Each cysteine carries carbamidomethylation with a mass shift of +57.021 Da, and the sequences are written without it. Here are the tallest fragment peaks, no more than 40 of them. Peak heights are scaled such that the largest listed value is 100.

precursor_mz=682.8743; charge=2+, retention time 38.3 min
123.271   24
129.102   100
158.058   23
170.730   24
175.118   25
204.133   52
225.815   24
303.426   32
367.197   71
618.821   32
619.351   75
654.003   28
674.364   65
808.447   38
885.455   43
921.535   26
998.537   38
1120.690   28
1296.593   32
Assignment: KADEIKEAIYGK (almost certain, 99%)
Mods: none; Molecular formula: C61H101N15O20; Monoisotopic mass: 1363.7347 Da; Mass error: -0.5 ppm; Explained intensity: 60%; Bonds covered: 6 of 11; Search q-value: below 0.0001; Protein's organism: Bacillus atrophaeus; Neutral mass: 1363.734 Da
Matched peaks:
123.271   24 ?
129.102   100 y1-H2O
158.058   23 ?
170.730   24 ?
175.118   25 ?
204.133   52 y2
225.815   24 ?
303.426   32 ?
367.197   71 y3
618.821   32 y11 2+
619.351   75 ?
654.003   28 ?
674.364   65 prec-NH3 2+
808.447   38 y7
885.455   43 b8
921.535   26 y8
998.537   38 b9
1120.690   28 ?
1296.593   32 ?

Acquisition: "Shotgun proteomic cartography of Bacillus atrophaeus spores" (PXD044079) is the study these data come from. The sample under study is from Bacillus atrophaeus ATCC 9372. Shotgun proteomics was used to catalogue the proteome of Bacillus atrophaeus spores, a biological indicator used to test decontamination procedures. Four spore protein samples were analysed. Experimental condition: strain: ATCC 9372; material: spores; extract: SDS-PAGE single band, trypsin digest. Protease: trypsin. Note that the instrument was Q Exactive HF.